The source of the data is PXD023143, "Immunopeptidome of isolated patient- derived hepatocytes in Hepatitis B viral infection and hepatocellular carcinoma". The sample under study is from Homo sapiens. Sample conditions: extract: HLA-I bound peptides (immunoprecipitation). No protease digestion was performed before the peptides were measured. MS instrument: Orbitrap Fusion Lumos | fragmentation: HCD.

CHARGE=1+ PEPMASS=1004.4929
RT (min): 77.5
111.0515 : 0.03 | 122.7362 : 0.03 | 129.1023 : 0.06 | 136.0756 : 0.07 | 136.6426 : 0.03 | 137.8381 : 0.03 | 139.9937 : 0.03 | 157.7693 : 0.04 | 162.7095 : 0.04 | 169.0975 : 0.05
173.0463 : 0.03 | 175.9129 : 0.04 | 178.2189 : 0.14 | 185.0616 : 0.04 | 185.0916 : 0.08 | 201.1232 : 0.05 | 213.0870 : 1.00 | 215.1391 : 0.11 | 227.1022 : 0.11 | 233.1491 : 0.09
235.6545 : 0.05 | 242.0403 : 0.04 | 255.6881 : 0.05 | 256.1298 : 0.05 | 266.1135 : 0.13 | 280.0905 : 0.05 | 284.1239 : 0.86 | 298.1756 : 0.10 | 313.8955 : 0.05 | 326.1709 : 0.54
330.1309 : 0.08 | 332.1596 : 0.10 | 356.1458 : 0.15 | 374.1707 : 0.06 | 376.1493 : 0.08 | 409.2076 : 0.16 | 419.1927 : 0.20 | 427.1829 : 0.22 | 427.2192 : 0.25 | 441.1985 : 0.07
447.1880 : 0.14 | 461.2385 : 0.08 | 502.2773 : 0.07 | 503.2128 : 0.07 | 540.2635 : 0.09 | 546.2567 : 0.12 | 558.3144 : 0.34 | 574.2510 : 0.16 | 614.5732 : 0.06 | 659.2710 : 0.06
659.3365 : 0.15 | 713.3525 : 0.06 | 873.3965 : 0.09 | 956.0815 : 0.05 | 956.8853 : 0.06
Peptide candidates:
* DPAYPDITL 99%
Chemical formula: C46H69N9O16 | Matched intensity: 58% | Measured neutral mass: 1003.486 Da
Labelled peaks:
233.1491  y(2)
558.3144  y(5)
213.0870  b(2)
284.1239  b(3)
447.1880  b(4)
659.2710  b(6)
873.3965  b(8)
215.1391  y(2)-H2O
185.0916  a(2)
256.1298  a(3)
419.1927  a(4)
326.1709  int. PDI
332.1596  int. PAY
376.1493  int. YPD
427.2192  int. PDIT
136.0756  Y immonium